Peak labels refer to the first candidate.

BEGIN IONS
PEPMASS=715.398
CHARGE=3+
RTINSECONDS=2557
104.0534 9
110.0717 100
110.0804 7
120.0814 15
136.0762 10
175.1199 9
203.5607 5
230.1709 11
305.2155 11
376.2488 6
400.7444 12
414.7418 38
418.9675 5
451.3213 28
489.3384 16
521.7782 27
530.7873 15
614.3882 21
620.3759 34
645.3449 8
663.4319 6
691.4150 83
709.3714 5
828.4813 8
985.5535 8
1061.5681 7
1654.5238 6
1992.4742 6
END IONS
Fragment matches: {"y1 +K[+304.2071]": 451.3213, "y2 +Y": 614.3882, "y5 +EEI": 985.5535, "b1 +[+304.2071]-A": 376.2488, "b2 +I": 489.3384, "b3 +M": 620.3759, "b4 +A": 691.4150, "b5 +H": 828.4813, "b5++": 414.7418, "b7++ +MT": 530.7873, "b10++ +VEE": 709.3714, "b7-H2O++": 521.7782, "imm. M": 104.0534, "imm. H": 110.0717, "imm. Y": 136.0762, "whole tag": 305.2155}
Candidates, best first:
  [+304.2071]-AIMAHMTVEEIYK[+304.2071] - confident
Formula: C84[13C]14H160N18[15N]4O26S2
Theoretical neutral mass: 2143.1667 Da
Cleavages seen: 10 of 12

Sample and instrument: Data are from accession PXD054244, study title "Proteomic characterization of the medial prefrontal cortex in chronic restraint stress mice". Material from Mus musculus was analysed. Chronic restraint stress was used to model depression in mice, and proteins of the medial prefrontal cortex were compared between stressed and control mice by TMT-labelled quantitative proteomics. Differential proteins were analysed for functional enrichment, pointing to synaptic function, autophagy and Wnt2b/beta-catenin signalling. Sample conditions: material: medial prefrontal cortex. The peptides result from digestion with trypsin. Acquisition was done on Orbitrap Fusion Lumos.